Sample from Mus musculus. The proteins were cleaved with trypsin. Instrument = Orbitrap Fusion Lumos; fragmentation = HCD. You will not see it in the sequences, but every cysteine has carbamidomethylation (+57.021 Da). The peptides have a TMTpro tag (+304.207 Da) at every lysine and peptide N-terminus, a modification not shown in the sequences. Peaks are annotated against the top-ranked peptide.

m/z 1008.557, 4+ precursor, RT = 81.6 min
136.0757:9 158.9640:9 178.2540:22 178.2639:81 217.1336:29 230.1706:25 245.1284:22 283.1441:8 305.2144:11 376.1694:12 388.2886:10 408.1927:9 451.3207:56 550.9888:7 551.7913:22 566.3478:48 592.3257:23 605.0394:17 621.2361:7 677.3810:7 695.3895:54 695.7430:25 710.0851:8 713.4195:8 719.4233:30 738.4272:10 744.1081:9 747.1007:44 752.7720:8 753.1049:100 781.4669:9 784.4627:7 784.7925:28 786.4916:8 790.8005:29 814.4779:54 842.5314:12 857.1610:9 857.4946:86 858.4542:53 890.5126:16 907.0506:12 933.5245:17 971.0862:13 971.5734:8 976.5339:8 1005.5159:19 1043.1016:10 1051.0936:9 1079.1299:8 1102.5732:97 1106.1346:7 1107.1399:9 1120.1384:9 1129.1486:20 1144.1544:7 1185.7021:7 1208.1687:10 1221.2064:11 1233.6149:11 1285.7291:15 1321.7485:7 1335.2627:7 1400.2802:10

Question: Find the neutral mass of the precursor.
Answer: First m/z − 1.00728, then × 4: 4030.199 Da.

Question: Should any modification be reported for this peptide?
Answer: No reportable modification.

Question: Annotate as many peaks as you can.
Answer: 451.3207 = y1 +K | 566.3478 = y2 +D | 695.3895 = y3 +E | 858.4542 = y4 +Y | 1005.5159 = y5 +F | 1102.5732 = y6 +P | 551.7913 = y6^2+ | 1233.6149 = y7 +M | 592.3257 = b3 +TAD | 842.5314 = b7^2+ | 907.0506 = b8^2+ +E | 605.0394 = b8^3+ | 971.0862 = b10^2+ +GA | 1043.1016 = b12^2+ +GS | 695.7430 = b12^3+ | 719.4233 = b13^3+ +A | 1129.1486 = b14^2+ +T | 753.1049 = b14^3+ | 1185.7021 = b15^2+ +I | 790.8005 = b15^3+ | 1221.2064 = b16^2+ +A | 814.4779 = b16^3+ | 1285.7291 = b17^2+ +E | 857.4946 = b17^3+ | 1335.2627 = b18^2+ +V | 890.5126 = b18^3+ | 933.5245 = b19^3+ +E | 677.3810 = y3-H2O | 1120.1384 = b14-H2O^2+ | 217.1336 = int PF-CO | 245.1284 = int PF | 376.1694 = int MPF | 408.1927 = int PFY | 136.0757 = immonium Y | 305.2144 = cleaved tag

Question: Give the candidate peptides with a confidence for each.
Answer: TADKNKLEGAGSATIAEVEMPFYEDK - high

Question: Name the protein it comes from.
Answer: Microtubule-associated protein 2 (Map2, P20357), residues 539 to 564.

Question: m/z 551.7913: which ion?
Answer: Peak at m/z 551.7913, assigned y6^2+: the last 6 residues (PFYEDK), charge 2+.

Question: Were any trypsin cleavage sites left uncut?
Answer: It contains 2, located after K4 and K6.